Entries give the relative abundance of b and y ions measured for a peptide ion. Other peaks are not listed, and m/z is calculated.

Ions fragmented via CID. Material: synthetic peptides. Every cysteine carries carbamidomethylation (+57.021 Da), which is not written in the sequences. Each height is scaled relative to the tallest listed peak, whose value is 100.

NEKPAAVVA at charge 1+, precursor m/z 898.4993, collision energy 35
```
372.188 : 3.00 [b3]
469.241 : 2.00 [b4]
527.319 : 50.00 [y6]
540.278 : 5.00 [b5]
611.315 : 29.00 [b6]
655.414 : 21.00 [y7]
710.383 : 91.99 [b7]
784.456 : 2.00 [y8]
809.452 : 100.00 [b8]
```

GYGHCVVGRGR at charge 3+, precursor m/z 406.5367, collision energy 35
```
194.624 : 2.00 [y3++]
221.092 : 6.00 [b2]
232.140 : 2.00 [y2]
272.669 : 1.00 [y5++]
278.114 : 2.00 [b3]
322.204 : 6.00 [y6++]
387.174 : 22.00 [b7++]
402.219 : 7.00 [y7++]
415.172 : 2.00 [b4]
470.748 : 14.00 [y8++]
499.259 : 100.00 [y9++]
```

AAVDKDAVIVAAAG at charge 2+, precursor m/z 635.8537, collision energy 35
```
289.151 : 4.00 [y4]
388.219 : 5.00 [y5]
485.272 : 1.00 [b5]
491.782 : 6.00 [b10++]
501.303 : 5.00 [y6]
527.301 : 31.01 [b11++]
562.819 : 91.02 [b12++]
564.817 : 2.00 [y12++]
598.338 : 100.00 [b13++]
600.372 : 4.00 [y7]
671.409 : 2.00 [y8]
770.404 : 9.00 [b8]
883.488 : 11.00 [b9]
982.557 : 12.00 [b10]
1053.594 : 4.00 [b11]
```

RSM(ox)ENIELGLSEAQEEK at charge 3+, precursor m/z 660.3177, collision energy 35
```
244.140 : 2.53 [b2]
260.613 : 3.80 [b4++]
267.132 : 1.27 [y4++]
276.155 : 6.33 [y2]
317.634 : 1.27 [b5++]
367.172 : 1.27 [y6++]
374.176 : 2.53 [b6++]
405.198 : 12.65 [y3]
410.688 : 2.53 [y7++]
438.698 : 7.59 [b7++]
467.230 : 7.59 [y8++]
495.741 : 15.19 [y9++]
523.750 : 36.71 [b9++]
533.257 : 22.79 [y4]
552.283 : 15.19 [y10++]
580.292 : 60.75 [b10++]
604.294 : 40.51 [y5]
616.804 : 8.86 [y11++]
623.808 : 44.31 [b11++]
634.261 : 3.80 [b5]
673.346 : 2.53 [y12++]
688.330 : 12.65 [b12++]
723.848 : 49.35 [b13++]
730.367 : 3.80 [y13++]
733.336 : 31.64 [y6]
747.345 : 8.86 [b6]
787.878 : 22.79 [b14++]
820.368 : 37.98 [y7]
852.399 : 100.00 [b15++]
868.406 : 2.53 [y15++]
876.388 : 13.92 [b7]
911.922 : 7.59 [y16++]
916.920 : 44.31 [b16++]
933.452 : 7.59 [y8]
989.472 : 11.40 [b8]
990.474 : 16.46 [y9]
1046.494 : 17.72 [b9]
1103.558 : 2.53 [y10]
1159.578 : 2.53 [b10]
```

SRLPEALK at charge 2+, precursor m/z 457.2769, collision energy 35
```
147.113 : 16.00 [y1]
227.642 : 8.00 [b4++]
244.140 : 6.00 [b2]
260.197 : 9.00 [y2]
327.682 : 8.00 [b6++]
331.234 : 33.01 [y3]
357.224 : 5.00 [b3]
384.224 : 4.00 [b7++]
557.329 : 10.00 [y5]
583.320 : 50.98 [b5]
654.357 : 49.00 [b6]
670.413 : 12.00 [y6]
767.441 : 100.00 [b7]
```

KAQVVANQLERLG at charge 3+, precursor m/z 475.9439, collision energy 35
```
189.123 : 6.00 [y2]
200.139 : 2.00 [b2]
263.671 : 7.00 [b5++]
294.179 : 15.00 [y5++]
299.190 : 8.00 [b6++]
328.198 : 8.00 [b3]
345.224 : 54.00 [y3]
356.211 : 12.00 [b7++]
358.208 : 12.00 [y6++]
415.230 : 18.99 [y7++]
420.240 : 83.01 [b8++]
427.266 : 31.01 [b4]
450.749 : 34.01 [y8++]
500.283 : 7.00 [y9++]
526.335 : 39.99 [b5]
541.304 : 20.00 [b10++]
549.817 : 7.00 [y10++]
587.351 : 100.00 [y5]
597.372 : 23.00 [b6]
613.846 : 3.00 [y11++]
619.354 : 39.99 [b11++]
649.365 : 1.00 [y12++]
675.896 : 25.00 [b12++]
711.415 : 10.00 [b7]
715.410 : 5.00 [y6]
829.453 : 2.00 [y7]
839.473 : 23.00 [b8]
900.490 : 2.00 [y8]
```